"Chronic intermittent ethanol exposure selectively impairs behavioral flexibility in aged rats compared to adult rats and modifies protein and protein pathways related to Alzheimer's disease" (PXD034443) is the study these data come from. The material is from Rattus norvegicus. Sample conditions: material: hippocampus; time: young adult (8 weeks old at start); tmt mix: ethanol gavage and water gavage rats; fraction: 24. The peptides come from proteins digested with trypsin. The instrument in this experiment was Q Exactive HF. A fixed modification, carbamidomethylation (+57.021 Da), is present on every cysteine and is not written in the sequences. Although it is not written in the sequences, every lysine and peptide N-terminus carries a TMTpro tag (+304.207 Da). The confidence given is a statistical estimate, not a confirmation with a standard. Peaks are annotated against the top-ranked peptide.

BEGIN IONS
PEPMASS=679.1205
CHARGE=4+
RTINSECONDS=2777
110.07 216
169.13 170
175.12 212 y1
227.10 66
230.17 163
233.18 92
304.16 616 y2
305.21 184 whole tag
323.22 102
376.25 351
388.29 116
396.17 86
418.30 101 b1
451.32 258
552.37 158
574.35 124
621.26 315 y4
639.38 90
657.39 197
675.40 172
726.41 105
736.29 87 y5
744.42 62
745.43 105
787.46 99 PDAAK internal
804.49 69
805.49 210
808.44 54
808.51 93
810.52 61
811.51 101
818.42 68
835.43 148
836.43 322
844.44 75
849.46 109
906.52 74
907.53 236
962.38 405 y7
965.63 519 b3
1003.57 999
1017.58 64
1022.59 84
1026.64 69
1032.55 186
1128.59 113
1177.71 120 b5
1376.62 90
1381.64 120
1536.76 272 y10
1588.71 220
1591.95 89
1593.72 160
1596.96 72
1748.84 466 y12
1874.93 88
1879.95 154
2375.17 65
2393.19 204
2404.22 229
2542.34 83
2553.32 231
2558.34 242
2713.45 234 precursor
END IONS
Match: IKDPDAAKPEDW(ox)DER, 75%; alternatively anything else, 25%